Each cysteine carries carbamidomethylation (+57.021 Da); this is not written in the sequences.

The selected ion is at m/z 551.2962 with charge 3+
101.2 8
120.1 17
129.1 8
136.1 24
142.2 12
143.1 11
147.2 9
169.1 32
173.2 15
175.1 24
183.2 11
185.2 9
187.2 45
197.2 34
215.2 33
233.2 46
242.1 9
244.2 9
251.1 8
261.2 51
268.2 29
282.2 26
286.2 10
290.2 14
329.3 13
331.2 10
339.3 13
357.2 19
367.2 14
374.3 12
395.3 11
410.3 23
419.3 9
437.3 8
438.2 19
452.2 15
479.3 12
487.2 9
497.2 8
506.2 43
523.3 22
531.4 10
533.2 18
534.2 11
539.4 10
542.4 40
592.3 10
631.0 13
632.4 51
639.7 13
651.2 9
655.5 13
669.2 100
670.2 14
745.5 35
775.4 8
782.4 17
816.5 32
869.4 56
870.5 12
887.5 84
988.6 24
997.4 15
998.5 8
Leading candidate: LFIPAIQSIYSEDR [confident]
PTMs: none
Chemical formula: C76H118N18O23
Theoretical neutral mass: 1650.8617 Da
Error: +3.1 ppm
Intensity explained: 39%
Backbone bonds with an ion: 11 of 13
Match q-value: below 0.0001
Protein: Putative tail sheath protein (SPN3US_0256, G5DEZ9)
Organism: Salmonella phage
Observed mass: 1650.867 Da
Residues the ladder does not order: L1-F2, P4-A5
Marked peaks:
101.2 8 ?
120.1 17 imm F
129.1 8 ?
136.1 24 imm Y
142.2 12 ?
143.1 11 ?
147.2 9 ?
169.1 32 ?
173.2 15 ?
175.1 24 y1
183.2 11 ?
185.2 9 ?
187.2 45 ?
197.2 34 ?
215.2 33 ?
233.2 46 a2
242.1 9 ?
244.2 9 ?
251.1 8 ?
261.2 51 b2
268.2 29 ?
282.2 26 ?
286.2 10 ?
290.2 14 y2
329.3 13 ?
331.2 10 ?
339.3 13 ?
357.2 19 ?
367.2 14 ?
374.3 12 b3
395.3 11 ?
410.3 23 ?
419.3 9 y3
437.3 8 ?
438.2 19 ?
452.2 15 ?
479.3 12 ?
487.2 9 ?
497.2 8 ?
506.2 43 y4
523.3 22 ?
531.4 10 ?
533.2 18 ?
534.2 11 ?
539.4 10 ?
542.4 40 b5
592.3 10 ?
631.0 13 y11-H2O++
632.4 51 ?
639.7 13 y11++
651.2 9 ?
655.5 13 b6
669.2 100 y5
670.2 14 y5 M+1
745.5 35 ?
775.4 8 ?
782.4 17 y6
816.5 32 ?
869.4 56 y7
870.5 12 ?
887.5 84 ?
988.6 24 ?
997.4 15 y8
998.5 8 y8 M+1

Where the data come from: organism=Salmonella phage SPN3US. Sample details: material: cells; medium: M9CA medium with glucose. The enzyme used for digestion was trypsin. Mass spectrometer: Orbitrap Fusion Lumos. The fragment scans are low resolution (about ±0.5 m/z).